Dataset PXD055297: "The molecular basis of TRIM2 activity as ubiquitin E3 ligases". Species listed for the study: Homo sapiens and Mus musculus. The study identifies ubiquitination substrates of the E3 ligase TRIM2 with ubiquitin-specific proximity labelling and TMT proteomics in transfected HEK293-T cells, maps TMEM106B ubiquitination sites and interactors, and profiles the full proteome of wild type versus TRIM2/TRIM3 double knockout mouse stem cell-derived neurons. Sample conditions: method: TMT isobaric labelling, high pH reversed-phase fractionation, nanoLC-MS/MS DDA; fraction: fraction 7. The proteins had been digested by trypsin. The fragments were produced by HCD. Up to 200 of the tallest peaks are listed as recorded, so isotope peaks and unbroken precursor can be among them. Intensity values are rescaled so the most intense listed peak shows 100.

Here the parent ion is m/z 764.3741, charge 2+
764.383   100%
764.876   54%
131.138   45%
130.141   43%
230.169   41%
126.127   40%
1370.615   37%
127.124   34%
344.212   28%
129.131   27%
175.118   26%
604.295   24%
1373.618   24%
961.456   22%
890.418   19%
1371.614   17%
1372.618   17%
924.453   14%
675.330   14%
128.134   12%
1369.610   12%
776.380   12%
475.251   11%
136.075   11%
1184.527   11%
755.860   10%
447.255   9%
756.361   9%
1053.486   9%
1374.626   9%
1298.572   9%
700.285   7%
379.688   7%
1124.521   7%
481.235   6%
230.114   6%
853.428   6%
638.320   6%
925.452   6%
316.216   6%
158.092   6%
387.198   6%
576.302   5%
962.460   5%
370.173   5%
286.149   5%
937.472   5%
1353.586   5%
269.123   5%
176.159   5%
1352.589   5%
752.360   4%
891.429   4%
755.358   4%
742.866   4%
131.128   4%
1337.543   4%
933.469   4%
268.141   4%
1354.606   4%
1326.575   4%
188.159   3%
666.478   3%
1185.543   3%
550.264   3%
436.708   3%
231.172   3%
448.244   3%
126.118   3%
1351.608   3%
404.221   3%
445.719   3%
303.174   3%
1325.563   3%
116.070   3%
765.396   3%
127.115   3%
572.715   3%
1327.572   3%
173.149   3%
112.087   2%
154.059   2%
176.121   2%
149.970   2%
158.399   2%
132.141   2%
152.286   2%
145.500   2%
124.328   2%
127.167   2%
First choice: [TMT6plex]-NMEATNAYTQR, 99%
Precursor error: -0.9 ppm; Matched intensity: 58%; Bonds covered: 10 of 10; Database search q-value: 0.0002; Neutral mass: 1526.734 Da
Assignments:
m/z 112.09: imm R-NH3
m/z 126.12: reporter
m/z 126.13: reporter
m/z 127.12: reporter
m/z 128.13: reporter
m/z 129.13: reporter
m/z 130.14: reporter
m/z 131.14: reporter
m/z 132.14: reporter isotope
m/z 136.08: imm Y
m/z 158.09: y1-NH3
m/z 175.12: y1
m/z 176.12: y1 isotope
m/z 230.11: TQ internal
m/z 230.17: whole tag
m/z 231.17: whole tag isotope
m/z 286.15: y2-NH3
m/z 303.17: y2
m/z 316.22: a1
m/z 344.21: b1
m/z 387.20: y3-NH3
m/z 404.22: y3
m/z 447.26: a2
m/z 475.25: b2
m/z 550.26: y4-NH3
m/z 576.30: a3
m/z 604.30: b3
m/z 638.32: y5
m/z 675.33: b4
m/z 752.36: y6
m/z 755.36: precursor-H2O 2+
m/z 755.86: precursor-NH3 2+
m/z 756.36: precursor-NH3 2+ isotope
m/z 776.38: b5
m/z 853.43: y7
m/z 890.42: b6
m/z 891.43: b6 isotope
m/z 924.45: y8
m/z 925.45: y8 isotope
m/z 961.46: b7
m/z 962.46: b7 isotope
m/z 1053.49: y9
m/z 1124.52: b8
m/z 1184.53: y10